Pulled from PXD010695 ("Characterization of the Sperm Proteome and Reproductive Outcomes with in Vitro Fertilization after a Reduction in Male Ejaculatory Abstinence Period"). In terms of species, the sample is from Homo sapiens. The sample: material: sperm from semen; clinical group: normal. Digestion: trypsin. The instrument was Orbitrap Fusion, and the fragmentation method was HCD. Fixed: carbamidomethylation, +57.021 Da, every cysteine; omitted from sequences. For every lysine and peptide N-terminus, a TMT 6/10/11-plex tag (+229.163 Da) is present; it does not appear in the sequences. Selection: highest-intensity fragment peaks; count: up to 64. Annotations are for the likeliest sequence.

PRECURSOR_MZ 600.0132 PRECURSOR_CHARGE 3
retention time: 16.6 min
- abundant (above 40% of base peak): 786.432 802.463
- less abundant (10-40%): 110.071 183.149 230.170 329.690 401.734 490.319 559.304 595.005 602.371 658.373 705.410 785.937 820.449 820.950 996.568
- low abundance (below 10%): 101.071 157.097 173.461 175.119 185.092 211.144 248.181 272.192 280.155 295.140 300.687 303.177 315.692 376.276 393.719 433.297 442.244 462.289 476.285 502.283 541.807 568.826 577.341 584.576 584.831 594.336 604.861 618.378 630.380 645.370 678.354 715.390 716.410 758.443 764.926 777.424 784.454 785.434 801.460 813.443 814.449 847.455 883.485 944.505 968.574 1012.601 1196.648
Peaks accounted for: y1 +K at 376.276; y2 +G at 433.297; y3 +G at 490.319; y4 +Q at 618.378; y5 +S at 705.410; y6 +P at 802.463; y6^2+ at 401.734; y8 +PI at 1012.601; b3 +SQG at 502.283; b4 +G at 559.304; b5 +V at 658.373; b6 +Q at 786.432; b7 +P at 883.485; b8 +I at 996.568; y6-18 at 784.454; y6-17 at 785.434; a5 at 630.380; a8 at 968.574; prec-17^3+ at 594.336; GV internal at 157.097; PI-28 internal at 183.149; PS internal at 185.092; PI internal at 211.144; immonium Q at 101.071; tag ion at 230.170
Leading candidate: SQGGVQPIPSQGGK
Confidence in the match: 0.99
Formula: C72[13C]8H134N20[15N]2O24 | Error: +1.5 ppm | Matched intensity: 67% | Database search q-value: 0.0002 | Taxon: Homo sapiens | Order taken from the database: S1-G3